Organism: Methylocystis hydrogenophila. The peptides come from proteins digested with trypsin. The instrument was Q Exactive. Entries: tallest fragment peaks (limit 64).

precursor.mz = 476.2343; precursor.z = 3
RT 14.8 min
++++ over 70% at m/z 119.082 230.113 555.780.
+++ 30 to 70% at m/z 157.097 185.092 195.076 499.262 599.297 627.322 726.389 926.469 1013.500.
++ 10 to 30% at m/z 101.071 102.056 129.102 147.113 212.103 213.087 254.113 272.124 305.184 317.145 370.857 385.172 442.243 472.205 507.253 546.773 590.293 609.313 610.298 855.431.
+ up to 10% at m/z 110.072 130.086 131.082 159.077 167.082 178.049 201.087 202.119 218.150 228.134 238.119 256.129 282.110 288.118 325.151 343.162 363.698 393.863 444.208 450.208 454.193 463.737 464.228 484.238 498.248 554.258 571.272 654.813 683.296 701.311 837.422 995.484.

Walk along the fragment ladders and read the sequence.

A precursor at m/z 476.2343 with charge 3+ means a neutral mass of 1425.681 Da.

y ladder from the C-terminus, baseline water + proton = 19.018:
y1 147.113: +128.095 = K
y2 218.150: +71.037 = A
y3 305.184: +87.034 = S
y4 442.243: +137.059 = H
y5 499.262: +57.019 = G
y6 627.322: +128.060 = Q
y7 726.389: +99.067 = V
y8 855.431: +129.042 = E
y9 926.469: +71.038 = A
y10 1013.500: +87.031 = S
Whole peptide (MH+) minus the last y ion: 413.19 = a gap of unknown composition

Series: b; read from: N-terminus; start: a proton (1.007):
b2 230.113: +229.106 = a mass that would fit Q + T
b3 317.145: +87.032 = S
b? 701.311: +384.166 = a gap of unknown composition

Given the precursor mass, the b ion at 317.145 and the y ion at 1013.500 break bonds that are 97.05 apart: P

These singly charged ions give only part of the sequence: [229.106]SPSAEVQGHSAK.

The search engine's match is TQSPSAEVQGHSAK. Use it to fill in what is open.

229.106: TQ, 229.106 by calculation
The peptide's calculated mass is 1425.685 Da.

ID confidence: 99%
Peak identities: {"b2": 230.113, "y11++": 555.780, "y12++": 599.297, "y5": 499.262, "y6": 627.322, "int SP-CO": 157.097, "y10": 1013.500, "y7": 726.389, "int SP": 185.092, "y9": 926.469, "y8": 855.431, "y6-NH3": 610.298, "y3": 305.184, "b3": 317.145, "int PSAE": 385.172, "y10++": 507.253, "y1-H2O": 129.102, "y12-H2O++": 590.293, "y11-H2O++": 546.773, "y1": 147.113, "y6-H2O": 609.313, "b2-H2O": 212.103, "b2-NH3": 213.087, "y4": 442.243, "int SPS": 272.124, "Imm-E": 102.056, "y11+++": 370.857, "Imm-Q": 101.071, "int SPS-H2O": 254.113, "int SAE": 288.118, "b7-H2O": 683.296, "a2": 202.119, "int SA": 159.077, "y1-NH3": 130.086, "y8-H2O": 837.422, "int PSA-H2O": 238.119, "y13-NH3++": 654.813, "y10-H2O++": 498.248, "y7++": 363.698, "y10-H2O": 995.484, "int SP-H2O": 167.082, "int AE": 201.087, "y2": 218.150, "y9++": 463.737, "int SA-CO": 131.082, "b7": 701.311, "int PSA": 256.129, "int SPSA": 343.162, "b6-H2O": 554.258, "Imm-H": 110.072, "int PSAEV": 484.238, "int VQ": 228.134}